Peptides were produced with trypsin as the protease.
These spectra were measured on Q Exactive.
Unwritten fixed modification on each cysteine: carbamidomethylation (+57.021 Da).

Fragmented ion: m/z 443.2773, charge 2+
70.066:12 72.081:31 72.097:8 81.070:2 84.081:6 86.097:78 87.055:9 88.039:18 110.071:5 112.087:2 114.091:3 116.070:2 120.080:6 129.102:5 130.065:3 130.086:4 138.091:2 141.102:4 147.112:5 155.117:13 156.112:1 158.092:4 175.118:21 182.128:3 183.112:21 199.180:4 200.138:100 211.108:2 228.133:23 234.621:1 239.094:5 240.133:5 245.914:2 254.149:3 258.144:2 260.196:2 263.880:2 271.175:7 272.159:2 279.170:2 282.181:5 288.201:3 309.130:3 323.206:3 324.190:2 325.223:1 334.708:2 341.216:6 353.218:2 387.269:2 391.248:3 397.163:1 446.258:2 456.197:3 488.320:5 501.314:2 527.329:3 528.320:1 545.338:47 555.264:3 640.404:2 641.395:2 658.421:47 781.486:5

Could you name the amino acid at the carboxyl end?
Arginine, symbol R.

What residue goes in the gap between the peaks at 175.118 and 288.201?
Difference 113.083, in line with leucine or isoleucine (L/I) (residue mass 113.084).

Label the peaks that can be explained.
y1: 175.12
y2: 288.20
y4: 545.34
y5: 658.42
b2: 228.13
b3: 341.22
y1-NH3: 158.09
y2-NH3: 271.18
y4-H2O: 527.33
y5-H2O: 640.40
y5-NH3: 641.40
b2-NH3: 211.11
b3-H2O: 323.21
b3-NH3: 324.19
a1: 87.06
a2: 200.14
internal KE-H2O: 240.13
internal KE: 258.14
immonium K-NH3: 84.08
immonium L/I: 86.10
immonium R-NH3: 112.09

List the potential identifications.
NLLKEIR - 0.95
Looks chimeric with: NGHFVVNLDALK [z=3] - y1 147.11, y2 260.20, b3 309.13, y4 446.26, b4 456.20, b5 555.26